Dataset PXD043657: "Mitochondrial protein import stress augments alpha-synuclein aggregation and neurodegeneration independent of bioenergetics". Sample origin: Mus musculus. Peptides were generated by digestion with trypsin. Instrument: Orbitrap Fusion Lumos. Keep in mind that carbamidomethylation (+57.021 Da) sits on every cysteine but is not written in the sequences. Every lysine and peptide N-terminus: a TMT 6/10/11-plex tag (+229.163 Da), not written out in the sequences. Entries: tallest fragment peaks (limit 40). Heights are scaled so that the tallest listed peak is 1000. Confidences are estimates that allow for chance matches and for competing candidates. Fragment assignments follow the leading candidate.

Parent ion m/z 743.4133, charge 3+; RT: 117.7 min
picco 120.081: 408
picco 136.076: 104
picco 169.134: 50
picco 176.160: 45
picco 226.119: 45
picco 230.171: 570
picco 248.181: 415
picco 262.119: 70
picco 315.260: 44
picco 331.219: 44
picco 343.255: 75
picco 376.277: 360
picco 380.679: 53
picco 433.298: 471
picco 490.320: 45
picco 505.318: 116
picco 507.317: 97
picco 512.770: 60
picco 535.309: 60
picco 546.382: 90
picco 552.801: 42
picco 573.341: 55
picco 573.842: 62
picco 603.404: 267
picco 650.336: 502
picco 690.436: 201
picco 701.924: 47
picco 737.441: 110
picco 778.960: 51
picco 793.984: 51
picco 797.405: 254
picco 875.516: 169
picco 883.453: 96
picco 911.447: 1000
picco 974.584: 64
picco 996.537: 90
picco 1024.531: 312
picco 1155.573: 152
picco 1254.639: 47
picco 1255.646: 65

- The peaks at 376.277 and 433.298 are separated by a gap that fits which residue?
  Peak-to-peak difference 57.021; matches glycine (G), residue mass 57.021.

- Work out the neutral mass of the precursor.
  (m/z − 1.00728) × 3 = 2227.218 Da.

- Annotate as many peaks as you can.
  {"y1 +K": 376.277, "y2 +G": 433.298, "y3 +L": 546.382, "y4 +G": 603.404, "y5 +S": 690.436, "y7 +GQ": 875.516, "y8 +V": 974.584, "b1 +T": 331.219, "b3 +GF": 535.309, "b4 +D": 650.336, "b5 +F": 797.405, "b6 +N": 911.447, "b7 +I": 1024.531, "b8 +M": 1155.573, "b9 +V": 1254.639, "a3": 507.317, "a6": 883.453, "a7": 996.537, "FN internal": 262.119, "imm F": 120.081, "intact tag": 230.171, "b9+i": 1255.646}

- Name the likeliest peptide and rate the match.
  - TGFDFNIMVVGQSGLGK (prob. 99%)

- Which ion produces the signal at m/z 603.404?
  m/z 603.404 is assigned as y4, that is, the last 4 residues (GLGK), charge 1+.